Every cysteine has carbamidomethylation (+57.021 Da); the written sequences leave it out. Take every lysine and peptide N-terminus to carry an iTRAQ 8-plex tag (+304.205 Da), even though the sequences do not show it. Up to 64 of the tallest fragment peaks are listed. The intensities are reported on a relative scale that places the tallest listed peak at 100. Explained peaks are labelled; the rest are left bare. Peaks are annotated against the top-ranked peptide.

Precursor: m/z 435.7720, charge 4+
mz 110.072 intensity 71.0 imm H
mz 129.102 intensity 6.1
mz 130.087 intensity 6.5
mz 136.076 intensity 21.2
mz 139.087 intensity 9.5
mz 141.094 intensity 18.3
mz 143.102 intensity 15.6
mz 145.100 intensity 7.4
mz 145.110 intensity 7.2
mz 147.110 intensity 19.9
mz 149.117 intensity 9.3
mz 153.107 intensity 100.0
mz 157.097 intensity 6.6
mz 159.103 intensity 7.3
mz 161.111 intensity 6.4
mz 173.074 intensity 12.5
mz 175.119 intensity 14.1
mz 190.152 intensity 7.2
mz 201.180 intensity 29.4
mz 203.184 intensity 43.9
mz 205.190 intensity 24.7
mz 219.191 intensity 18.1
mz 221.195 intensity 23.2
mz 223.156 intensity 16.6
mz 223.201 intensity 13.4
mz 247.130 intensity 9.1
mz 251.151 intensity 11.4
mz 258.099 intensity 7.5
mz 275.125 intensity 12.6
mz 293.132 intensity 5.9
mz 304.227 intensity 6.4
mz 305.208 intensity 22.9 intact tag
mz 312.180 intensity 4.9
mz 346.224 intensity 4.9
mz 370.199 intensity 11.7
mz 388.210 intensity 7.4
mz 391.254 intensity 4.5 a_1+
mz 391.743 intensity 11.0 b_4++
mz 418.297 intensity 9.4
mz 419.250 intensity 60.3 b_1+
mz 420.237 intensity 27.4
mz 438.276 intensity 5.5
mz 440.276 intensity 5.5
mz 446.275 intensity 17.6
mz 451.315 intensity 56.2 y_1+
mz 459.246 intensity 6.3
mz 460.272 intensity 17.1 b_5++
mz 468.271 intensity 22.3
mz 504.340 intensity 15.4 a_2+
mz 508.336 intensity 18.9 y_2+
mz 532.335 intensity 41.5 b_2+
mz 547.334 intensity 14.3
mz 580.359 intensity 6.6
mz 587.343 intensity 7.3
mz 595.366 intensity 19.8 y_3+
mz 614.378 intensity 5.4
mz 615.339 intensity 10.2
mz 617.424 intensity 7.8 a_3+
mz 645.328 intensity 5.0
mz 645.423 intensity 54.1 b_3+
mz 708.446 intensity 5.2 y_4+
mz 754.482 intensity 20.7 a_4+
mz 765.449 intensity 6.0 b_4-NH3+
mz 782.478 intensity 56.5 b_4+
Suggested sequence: NLLHHILSGK - confident, 99%
Modifications: only the fixed ones
Elemental formula: C65[13C]14H134N22[15N]2O19
Observed mass: 1739.059 Da
Order not shown by the fragments: none

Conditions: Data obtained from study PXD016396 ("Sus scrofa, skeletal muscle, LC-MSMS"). The specimen is from Sus scrofa domesticus. The sample: run type: fraction series; strain: Duroc x Landrace x Large White crossbred; material: longissimus dorsi skeletal muscle; multiplexed diets: control (1.31% lysine), lysine deficiency (0.83% lysine), lysine rescue, pooled reference; fraction: 14. Peptides were generated by digestion with trypsin. Fragmentation by HCD; spectra measured on Orbitrap Fusion.